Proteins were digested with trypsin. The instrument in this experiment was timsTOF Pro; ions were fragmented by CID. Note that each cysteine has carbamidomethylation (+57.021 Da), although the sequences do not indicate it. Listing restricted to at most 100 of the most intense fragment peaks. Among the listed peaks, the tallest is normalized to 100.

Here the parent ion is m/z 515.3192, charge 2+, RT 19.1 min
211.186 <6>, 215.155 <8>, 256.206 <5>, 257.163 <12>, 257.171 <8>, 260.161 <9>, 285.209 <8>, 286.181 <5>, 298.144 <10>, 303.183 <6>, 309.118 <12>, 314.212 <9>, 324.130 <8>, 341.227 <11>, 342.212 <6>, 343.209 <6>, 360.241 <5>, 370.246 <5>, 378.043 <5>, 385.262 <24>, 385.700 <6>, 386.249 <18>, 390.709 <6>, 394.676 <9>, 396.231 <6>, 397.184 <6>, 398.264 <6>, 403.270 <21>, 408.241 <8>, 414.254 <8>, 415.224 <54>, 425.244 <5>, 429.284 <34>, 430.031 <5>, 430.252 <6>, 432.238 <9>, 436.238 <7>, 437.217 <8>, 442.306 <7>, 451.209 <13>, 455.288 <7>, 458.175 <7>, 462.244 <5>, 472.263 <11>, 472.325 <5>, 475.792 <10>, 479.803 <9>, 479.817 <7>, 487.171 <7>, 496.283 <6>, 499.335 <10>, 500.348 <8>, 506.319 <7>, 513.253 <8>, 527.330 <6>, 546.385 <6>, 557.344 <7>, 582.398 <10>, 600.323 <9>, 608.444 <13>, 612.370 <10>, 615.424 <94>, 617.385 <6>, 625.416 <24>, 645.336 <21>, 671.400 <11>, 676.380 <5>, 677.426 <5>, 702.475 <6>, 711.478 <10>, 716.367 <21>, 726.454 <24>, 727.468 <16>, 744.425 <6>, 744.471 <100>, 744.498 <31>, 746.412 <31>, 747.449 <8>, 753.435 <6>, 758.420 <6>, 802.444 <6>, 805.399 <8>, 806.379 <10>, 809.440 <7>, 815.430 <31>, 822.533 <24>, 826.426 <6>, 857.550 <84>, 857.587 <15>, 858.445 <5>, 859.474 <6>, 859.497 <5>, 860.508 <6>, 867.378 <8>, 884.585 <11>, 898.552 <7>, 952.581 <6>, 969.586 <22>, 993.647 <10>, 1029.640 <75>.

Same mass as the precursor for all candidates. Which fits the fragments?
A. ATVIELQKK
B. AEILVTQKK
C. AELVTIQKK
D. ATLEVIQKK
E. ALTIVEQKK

Best fit: D
The matched b and y ions number 4 for A, 2 for B, 2 for C, 8 for D and 4 for E.

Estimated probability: 98%
Annotated peaks:
* 286.181 = b3
* 370.246 = internal IQK
* 385.262 = y3-H2O
* 386.249 = y3-NH3
* 403.270 = y3
* 415.224 = b4
* 429.284 = y7²⁺
* 455.288 = internal LEVI
* 479.803 = y8²⁺
* 496.283 = b5-H2O
* 499.335 = y4-NH3
* 506.319 = precursor-H2O²⁺
* 615.424 = y5
* 726.454 = y6-H2O
* 744.471 = y6
* 857.550 = y7
* 1029.640 = precursor